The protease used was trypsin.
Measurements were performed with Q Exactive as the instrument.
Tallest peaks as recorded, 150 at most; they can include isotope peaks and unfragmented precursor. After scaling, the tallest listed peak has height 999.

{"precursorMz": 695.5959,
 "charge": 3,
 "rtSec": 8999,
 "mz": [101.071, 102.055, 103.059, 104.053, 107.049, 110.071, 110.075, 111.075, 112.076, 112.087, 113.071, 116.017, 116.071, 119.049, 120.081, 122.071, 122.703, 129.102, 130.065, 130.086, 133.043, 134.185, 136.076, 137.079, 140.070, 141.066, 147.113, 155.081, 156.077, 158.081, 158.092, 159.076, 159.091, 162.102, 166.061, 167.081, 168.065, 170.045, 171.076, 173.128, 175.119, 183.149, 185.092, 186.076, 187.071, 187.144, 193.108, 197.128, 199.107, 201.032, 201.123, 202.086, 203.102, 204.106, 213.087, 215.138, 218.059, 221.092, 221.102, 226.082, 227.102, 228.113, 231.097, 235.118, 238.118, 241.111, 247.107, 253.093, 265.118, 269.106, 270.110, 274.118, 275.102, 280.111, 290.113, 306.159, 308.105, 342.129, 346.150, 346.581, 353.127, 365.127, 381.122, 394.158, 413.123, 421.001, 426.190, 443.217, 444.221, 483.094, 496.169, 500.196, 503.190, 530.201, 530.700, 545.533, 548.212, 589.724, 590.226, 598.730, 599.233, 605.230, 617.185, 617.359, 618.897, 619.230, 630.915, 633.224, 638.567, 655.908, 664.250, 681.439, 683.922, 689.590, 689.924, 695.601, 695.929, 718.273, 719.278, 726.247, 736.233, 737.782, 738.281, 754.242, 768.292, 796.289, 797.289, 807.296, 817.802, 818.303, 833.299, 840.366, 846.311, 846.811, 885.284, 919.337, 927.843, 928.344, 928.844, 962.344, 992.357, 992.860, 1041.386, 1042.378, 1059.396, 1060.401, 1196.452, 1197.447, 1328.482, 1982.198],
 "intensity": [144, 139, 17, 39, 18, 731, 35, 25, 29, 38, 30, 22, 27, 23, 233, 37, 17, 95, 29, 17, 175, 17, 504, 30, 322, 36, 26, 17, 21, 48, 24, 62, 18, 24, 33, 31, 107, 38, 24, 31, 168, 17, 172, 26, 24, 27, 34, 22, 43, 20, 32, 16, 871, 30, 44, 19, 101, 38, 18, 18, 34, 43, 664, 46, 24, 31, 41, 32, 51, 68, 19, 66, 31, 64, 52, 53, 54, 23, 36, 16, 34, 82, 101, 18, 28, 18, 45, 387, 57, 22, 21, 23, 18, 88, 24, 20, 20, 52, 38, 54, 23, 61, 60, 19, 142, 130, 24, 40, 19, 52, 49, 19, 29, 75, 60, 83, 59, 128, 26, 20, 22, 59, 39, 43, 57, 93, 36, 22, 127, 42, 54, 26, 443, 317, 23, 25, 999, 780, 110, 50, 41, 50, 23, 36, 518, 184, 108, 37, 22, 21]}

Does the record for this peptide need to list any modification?
Yes, this peptide has carbamidomethylation on C5 and carbamidomethylation on C12.

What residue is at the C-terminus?
Arginine, written R.

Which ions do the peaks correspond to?
927.843 is y14^2; 203.102 is a2; 928.344 is y14^2 iso1; 110.071 is immonium H; 231.097 is b2; 1059.396 is y8; 136.076 is immonium Y; 846.311 is y13^2; 443.217 is y3; 846.811 is y13^2 iso1; 120.081 is immonium F; 1060.401 is y8 iso1; 133.043 is immonium C(cam); 175.119 is y1; 618.897 is y14^3; 102.055 is immonium E; 619.230 is y14^3 iso1; 718.273 is y5; 817.802 is y12^2; 928.844 is y14^2 iso2; 1196.452 is y9; 218.059 is internal GC(+57.02); 381.122 is internal YGC(+57.02); 530.201 is y8^2; 365.127 is internal GC(+57.02)F; 689.590 is parent-H2O^3; 269.106 is internal MH; 280.111 is internal C(+57.02)F-CO; 689.924 is parent-H2O^3 iso1; 617.185 is internal PEDC(+57.02)D; 737.782 is y11^2; 444.221 is y3 iso1; 598.730 is y9^2; 308.105 is internal C(+57.02)F; 833.299 is y6; 306.159 is y2; 589.724 is y9-H2O^2; 962.344 is y7; 992.860 is y15^2 iso1; 664.250 is y10^2; 235.118 is internal HP; 426.190 is y3-NH3; 213.087 is b2-H2O; 754.242 is internal PEDC(+57.02)DH; 199.107 is internal PE-CO; 818.303 is y12^2 iso1; 992.357 is y15^2; 738.281 is y11^2 iso1; 104.053 is immonium M; 221.092 is internal YG; 590.226 is y9-H2O^2 iso1; 112.087 is immonium R-NH3; 1197.447 is y9 iso1; 1042.378 is y8-NH3; 227.102 is internal PE; 253.093 is internal DH; 241.111 is internal MH-CO; 204.106 is a2 iso1; 137.079 is immonium Y iso1; 413.123 is internal C(+57.02)DH; 719.278 is y5 iso1; 111.075 is immonium H iso1; 919.337 is y14-NH3^2; 158.092 is y1-NH3; 530.700 is y8^2 iso1; 342.129 is internal PED; 599.233 is y9^2 iso1; 1041.386 is y8-H2O; 496.169 is internal GC(+57.02)FM; 270.110 is internal MH iso1; 394.158 is b3; 103.059 is immonium E iso1

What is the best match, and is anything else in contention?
{"TEYGC(+57.02)FMHPEDC(+57.02)DHMR": 0.99}